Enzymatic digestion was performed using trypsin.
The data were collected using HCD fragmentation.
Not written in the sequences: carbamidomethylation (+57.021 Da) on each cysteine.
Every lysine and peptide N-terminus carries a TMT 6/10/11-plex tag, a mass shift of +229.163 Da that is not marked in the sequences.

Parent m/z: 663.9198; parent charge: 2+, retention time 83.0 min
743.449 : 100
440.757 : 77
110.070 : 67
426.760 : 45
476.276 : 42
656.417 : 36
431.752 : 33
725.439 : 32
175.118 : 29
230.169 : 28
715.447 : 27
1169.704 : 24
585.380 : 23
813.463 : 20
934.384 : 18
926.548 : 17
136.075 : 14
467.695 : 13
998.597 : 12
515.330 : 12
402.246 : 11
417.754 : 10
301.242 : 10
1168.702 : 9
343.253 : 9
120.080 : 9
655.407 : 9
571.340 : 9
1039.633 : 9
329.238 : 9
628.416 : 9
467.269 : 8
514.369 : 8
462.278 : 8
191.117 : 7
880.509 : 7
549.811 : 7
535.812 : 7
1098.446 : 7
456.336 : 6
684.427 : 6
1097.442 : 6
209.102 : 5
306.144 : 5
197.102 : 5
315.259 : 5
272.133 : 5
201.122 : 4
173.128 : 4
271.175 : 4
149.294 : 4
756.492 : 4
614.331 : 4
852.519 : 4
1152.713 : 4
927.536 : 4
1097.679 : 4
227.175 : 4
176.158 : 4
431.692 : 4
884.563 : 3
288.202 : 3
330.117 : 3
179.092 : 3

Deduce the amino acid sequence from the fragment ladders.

The neutral mass calculated from the precursor m/z 663.9198 and charge 2+ is 1325.825 Da.

y ions read from the C-terminal end; the starting point is water plus a proton (19.018):
y1 175.118: +156.100 = R
y2 288.202: +113.084 = L/I
y4 514.369: +226.167 = tentatively L/I + L/I
y6 756.492: +242.123 = a gap that may be E + L/I (this step gives no order)
y7 884.563: +128.071 = Q
y8 998.597: +114.034 = N
Between the last y ion and the whole peptide (MH+): 328.24 = V with the terminal +229.16

The b ladder begins at 1.007 (a proton) and is read from the N-terminus:
b1 329.238: +328.231 = V with the terminal +229.16
b3 571.340: +242.102 = a gap that may be N + Q (this step gives no order)
b4 684.427: +113.087 = L/I
b5 813.463: +129.036 = E
b6 926.548: +113.085 = L/I
b7 1039.633: +113.085 = L/I
b8 1152.713: +113.080 = L/I
MH+ less water exceeds the last b ion by 156.11, corresponding to R

Peptide match VNQLELILR; calc. mass 1325.823 Da. Telling L from I takes more than these masses.

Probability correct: 0.99
Assigned peaks: 175.118 (y1), 288.202 (y2), 514.369 (y4), 756.492 (y6), 884.563 (y7), 998.597 (y8), 329.238 (b1), 571.340 (b3), 684.427 (b4), 813.463 (b5), 926.548 (b6), 1039.633 (b7), 1152.713 (b8), 271.175 (y2-NH3), 301.242 (a1), 655.407 (p-NH3++), 230.169 (cleaved tag)